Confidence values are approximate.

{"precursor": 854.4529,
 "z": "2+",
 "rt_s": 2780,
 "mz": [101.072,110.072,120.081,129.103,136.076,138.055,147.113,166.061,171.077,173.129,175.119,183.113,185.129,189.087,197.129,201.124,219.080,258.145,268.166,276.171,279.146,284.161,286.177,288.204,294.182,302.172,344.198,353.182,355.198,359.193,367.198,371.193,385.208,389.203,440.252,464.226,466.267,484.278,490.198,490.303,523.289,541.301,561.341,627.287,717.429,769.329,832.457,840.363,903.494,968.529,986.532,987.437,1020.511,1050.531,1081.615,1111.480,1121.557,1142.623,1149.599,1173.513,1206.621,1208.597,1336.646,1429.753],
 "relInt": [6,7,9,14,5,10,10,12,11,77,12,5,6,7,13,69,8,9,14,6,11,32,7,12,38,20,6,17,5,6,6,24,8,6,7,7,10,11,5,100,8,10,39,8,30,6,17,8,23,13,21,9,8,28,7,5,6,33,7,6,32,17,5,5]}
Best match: TVTSLGVM[Oxidation]ADGVAPVFK, 99%
Formula: C76H126N18O24S
Calculated monoisotopic mass: 1706.8913 Da
Mass error: -0.0 ppm
Source protein: WW domain-binding protein 4 (WBP4, O75554)
Order taken from the database: T1-V2, G11-V12, P14-V15
Fragment ions:
- immonium F, 120.081
- y1-H2O, 129.103
- y1, 147.113
- internal TS-H2O, 171.077
- a2, 173.129
- b2-H2O, 183.113
- internal TS, 189.087
- internal PV, 197.129
- b2, 201.124
- internal M[Oxidation]A, 219.080
- internal SLG, 258.145
- internal VAP, 268.166
- y2-H2O, 276.171
- b3-H2O, 284.161
- y2, 294.182
- b3, 302.172
- internal PVF, 344.198
- internal TSLG, 359.193
- b4-H2O, 371.193
- b4, 389.203
- b5-H2O, 484.278
- y4, 490.303
- b6-H2O, 541.301
- y5, 561.341
- y7, 717.429
- y8, 832.457
- y9, 903.494
- y10-CH4SO, 986.532
- y10, 1050.531
- y12-CH4SO, 1142.623
- y11, 1149.599
- y12, 1206.621

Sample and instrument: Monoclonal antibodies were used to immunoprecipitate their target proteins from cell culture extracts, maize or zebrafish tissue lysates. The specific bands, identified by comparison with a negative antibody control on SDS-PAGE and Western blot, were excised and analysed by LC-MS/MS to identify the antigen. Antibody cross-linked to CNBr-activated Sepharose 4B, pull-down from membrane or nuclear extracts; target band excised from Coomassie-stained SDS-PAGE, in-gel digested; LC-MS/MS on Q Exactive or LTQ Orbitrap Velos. Experimental condition: material: SDS-PAGE gel band of immunoprecipitate; treatment: immunoprecipitation with monoclonal antibody; extract: antibody pull-down, in-gel digest. The peptides result from digestion with trypsin. The peptide ions were fragmented by HCD.